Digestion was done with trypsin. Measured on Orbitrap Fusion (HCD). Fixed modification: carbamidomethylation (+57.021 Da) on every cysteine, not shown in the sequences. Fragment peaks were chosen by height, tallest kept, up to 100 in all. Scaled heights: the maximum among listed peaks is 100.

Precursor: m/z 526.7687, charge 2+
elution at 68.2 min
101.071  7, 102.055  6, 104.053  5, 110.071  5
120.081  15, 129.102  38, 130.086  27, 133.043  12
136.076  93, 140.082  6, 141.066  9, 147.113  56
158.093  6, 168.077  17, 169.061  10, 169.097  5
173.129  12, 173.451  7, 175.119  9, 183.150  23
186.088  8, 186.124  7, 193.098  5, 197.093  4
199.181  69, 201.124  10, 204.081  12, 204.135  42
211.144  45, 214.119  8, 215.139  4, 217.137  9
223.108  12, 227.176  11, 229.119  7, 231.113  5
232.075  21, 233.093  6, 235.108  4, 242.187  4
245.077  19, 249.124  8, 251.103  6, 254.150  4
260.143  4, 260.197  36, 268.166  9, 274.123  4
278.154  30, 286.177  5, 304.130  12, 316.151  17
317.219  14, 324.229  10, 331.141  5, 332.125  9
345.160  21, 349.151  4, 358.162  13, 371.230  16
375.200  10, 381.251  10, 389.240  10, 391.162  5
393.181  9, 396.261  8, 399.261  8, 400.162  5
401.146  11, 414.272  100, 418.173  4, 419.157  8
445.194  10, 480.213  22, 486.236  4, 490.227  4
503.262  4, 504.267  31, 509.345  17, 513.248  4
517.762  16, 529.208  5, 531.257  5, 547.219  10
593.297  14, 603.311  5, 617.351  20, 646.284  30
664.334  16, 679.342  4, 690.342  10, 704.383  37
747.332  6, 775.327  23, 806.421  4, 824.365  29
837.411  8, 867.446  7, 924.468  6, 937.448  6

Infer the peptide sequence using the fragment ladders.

For the precursor at m/z 526.7687 in charge state 2+, the neutral mass is 1051.523 Da.

Stepping through the y ions from the C-terminus, beginning from water plus a proton (19.018):
y1 147.113: +128.095 = K
y2 260.197: +113.084 = L/I
y3 389.240: +129.043 = E
y4 504.267: +115.027 = D
y5 617.351: +113.084 = L/I
y6 704.383: +87.032 = S
y7 867.446: +163.063 = Y
y8 924.468: +57.022 = G
The gap from the last y ion to the whole peptide (MH+) is 128.06, which corresponds to Q

b ladder from the N-terminus, baseline proton = 1.007:
b2 186.088: +185.081 = possibly A + N, or G + Q (order not shown)
b3 349.151: +163.063 = Y

The spectrum matches QGYSLDELK, whose calculated mass is 1051.519 Da. The steps do not tell L from I, so the letters chosen there are not shown by the ladders.

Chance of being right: 99%
Assigned peaks:
m/z 101.07: a1
m/z 102.06: Imm-E
m/z 129.10: y1-H2O
m/z 130.09: y1-NH3
m/z 136.08: Imm-Y
m/z 147.11: y1
m/z 158.09: a2
m/z 168.08: b2-H2O
m/z 169.06: b2-NH3
m/z 186.09: b2
m/z 242.19: y2-H2O
m/z 260.20: y2
m/z 316.15: int. SLD
m/z 331.14: b3-H2O
m/z 332.13: b3-NH3
m/z 349.15: b3
m/z 358.16: int. LDE
m/z 371.23: y3-H2O
m/z 389.24: y3
m/z 418.17: b4-H2O
m/z 419.16: b4-NH3
m/z 445.19: int. SLDE
m/z 504.27: y4
m/z 517.76: p-H2O(2+)
m/z 531.26: b5-H2O
m/z 617.35: y5
m/z 646.28: b6-H2O
m/z 704.38: y6
m/z 775.33: b7-H2O
m/z 867.45: y7
m/z 924.47: y8
Probably co-isolated: IICALSDMK, charge 2, m/z 525.77; its peaks: b2 227.18, y2 278.15, y3 393.18, y4 480.21, y5 593.30, y6 664.33, y7 824.37, y8 937.45